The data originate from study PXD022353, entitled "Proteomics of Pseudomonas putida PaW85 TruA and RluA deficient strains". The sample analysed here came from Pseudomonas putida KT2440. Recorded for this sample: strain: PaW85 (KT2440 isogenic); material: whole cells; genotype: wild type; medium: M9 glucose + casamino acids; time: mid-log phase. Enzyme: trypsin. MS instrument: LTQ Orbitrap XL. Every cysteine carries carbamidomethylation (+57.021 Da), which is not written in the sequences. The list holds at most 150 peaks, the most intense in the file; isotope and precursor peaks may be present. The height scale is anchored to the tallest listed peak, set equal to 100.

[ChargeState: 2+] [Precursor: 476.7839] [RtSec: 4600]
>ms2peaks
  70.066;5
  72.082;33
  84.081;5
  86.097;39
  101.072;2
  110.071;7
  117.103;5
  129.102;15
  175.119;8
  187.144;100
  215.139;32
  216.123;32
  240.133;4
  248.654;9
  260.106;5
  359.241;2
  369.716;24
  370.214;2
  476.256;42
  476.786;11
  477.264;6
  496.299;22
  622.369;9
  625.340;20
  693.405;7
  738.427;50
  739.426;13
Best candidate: TILEHALR
Match confidence: tentative
Other candidates: TIIEHALR (tentative)
Fragment assignments, assuming the first: 187.144 = a2+, 738.427 = y6+, 86.097 = immonium L/I, 215.139 = b2+, 369.716 = y6++, 496.299 = y4+, 625.340 = y5+, 739.426 = y6+ M+1, 476.786 = p++, 248.654 = y4++, 175.119 = y1+, 110.071 = immonium H, 359.241 = y3+